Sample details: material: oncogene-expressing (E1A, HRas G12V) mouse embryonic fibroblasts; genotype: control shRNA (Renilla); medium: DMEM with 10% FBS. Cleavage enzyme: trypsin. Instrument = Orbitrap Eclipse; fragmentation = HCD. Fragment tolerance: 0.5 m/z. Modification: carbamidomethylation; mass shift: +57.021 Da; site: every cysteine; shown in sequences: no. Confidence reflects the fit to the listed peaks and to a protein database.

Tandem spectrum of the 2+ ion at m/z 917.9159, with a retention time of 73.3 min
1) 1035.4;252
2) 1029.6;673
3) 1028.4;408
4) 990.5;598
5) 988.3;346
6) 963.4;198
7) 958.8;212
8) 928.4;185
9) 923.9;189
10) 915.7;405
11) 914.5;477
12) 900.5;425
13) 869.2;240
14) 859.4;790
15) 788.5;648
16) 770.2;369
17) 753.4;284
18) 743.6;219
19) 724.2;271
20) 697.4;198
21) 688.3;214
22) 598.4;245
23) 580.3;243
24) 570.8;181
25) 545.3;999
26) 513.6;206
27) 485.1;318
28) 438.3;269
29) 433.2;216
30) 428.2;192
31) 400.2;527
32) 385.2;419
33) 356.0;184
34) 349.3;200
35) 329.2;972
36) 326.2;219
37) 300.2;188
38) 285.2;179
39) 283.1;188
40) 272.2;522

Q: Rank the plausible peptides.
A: DGVGVGISCMAQDCPLR (0.99)

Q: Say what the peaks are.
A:
272.2  b3
329.2  b4
385.2  y3
400.2  a5
428.2  b5
485.1  b6
545.3  y4
580.3  b7-H2O
598.4  b7
788.5  y6
859.4  y7
990.5  y8
1029.6  b11-H2O

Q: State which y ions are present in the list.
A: y3, y4, y6, y7 and y8.

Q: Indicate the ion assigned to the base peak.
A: m/z 545.3 is labelled y4, which refers to the last 4 residues (CPLR), charge 1+.

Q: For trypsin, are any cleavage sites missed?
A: Zero.

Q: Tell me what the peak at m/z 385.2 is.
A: m/z 385.2: y3, the last 3 residues (PLR), charge 1+.